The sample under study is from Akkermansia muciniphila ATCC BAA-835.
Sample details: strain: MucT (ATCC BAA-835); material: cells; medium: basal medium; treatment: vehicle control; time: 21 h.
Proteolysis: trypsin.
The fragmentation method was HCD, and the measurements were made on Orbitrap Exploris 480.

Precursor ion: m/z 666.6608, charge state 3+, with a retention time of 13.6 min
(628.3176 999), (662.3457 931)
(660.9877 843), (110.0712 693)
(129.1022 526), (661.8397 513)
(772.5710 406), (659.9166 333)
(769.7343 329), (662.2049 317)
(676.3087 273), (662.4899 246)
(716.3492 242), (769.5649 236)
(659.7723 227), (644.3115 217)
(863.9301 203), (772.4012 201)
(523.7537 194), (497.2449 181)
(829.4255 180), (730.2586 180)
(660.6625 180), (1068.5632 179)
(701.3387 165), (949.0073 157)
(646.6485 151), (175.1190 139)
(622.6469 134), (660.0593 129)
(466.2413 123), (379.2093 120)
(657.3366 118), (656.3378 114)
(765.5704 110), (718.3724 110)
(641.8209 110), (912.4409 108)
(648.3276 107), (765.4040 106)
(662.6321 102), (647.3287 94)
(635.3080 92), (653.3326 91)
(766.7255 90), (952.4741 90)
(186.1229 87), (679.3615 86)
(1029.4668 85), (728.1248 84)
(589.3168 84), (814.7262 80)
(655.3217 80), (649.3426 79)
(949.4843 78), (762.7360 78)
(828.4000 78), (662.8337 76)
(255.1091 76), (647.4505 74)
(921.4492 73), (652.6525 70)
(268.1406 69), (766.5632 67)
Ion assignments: y1 +R 175.1190, y6 716.3492, y8 +VH 952.4741, y11 2+ +VRD 661.8397, y14 2+ +GFE 828.4000, y15 2+ +A 863.9301, y16 3+ +R 628.3176, b6 676.3087, b8 2+ +VR 466.2413, b9 2+ +D 523.7537, b11 2+ +VH 641.8209, b16 2+ 912.4409, y11-NH3 2+ 653.3326, b2-NH3 255.1091, b9-NH3 1029.4668, precursor-H2O 3+ 660.6625, precursor-NH3 3+ 660.9877, imm(H) 110.0712
Interpretation: DRAGFEVRDVHPSHYGR
Chance of being right: 90%
Modifications: none
Elemental formula: C86H128N30O26
Theoretical neutral mass: 1996.9616 Da
Precursor error: -0.5 ppm
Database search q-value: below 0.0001
From protein: DNA-directed RNA polymerase subunit beta (rpoB, B2UQY2)
Order not shown by the fragments: G4-E6, V7-R8, V10-H11, P12-G16